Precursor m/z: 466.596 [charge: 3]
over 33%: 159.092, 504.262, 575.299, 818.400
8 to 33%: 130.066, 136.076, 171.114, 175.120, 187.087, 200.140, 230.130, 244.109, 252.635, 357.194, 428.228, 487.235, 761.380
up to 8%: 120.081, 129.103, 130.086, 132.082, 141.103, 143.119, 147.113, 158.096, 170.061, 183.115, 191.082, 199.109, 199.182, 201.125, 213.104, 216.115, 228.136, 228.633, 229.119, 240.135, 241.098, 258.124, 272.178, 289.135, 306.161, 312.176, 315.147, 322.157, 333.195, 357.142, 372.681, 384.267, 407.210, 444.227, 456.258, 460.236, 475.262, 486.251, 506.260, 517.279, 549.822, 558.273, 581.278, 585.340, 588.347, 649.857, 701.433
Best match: VEASEDLLRPIR, good
Mods: none
Monoisotopic mass: 1396.7674 Da
Intensity explained: 6%
Measured neutral mass: 1396.766 Da
Residues the ladder does not order: S4-D6, L7-I11
Interpreted peaks: y1+ at 175.120, y10++ at 585.340, y11++ at 649.857, a2+ at 201.125, y1-NH3+ at 158.096, y6++ at 384.267, b2+ at 229.119, y9++ at 549.822
Likely also present: LGWAPTMR (2+), giving b2+ at 171.114, y2+ at 306.161, b3+ at 357.194, y3+ at 407.210, b4+ at 428.228, y4+ at 504.262, y5+ at 575.299, y6+ at 761.380, y7+ at 818.400

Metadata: Proteolysis: trypsin. Fragmentation method: HCD.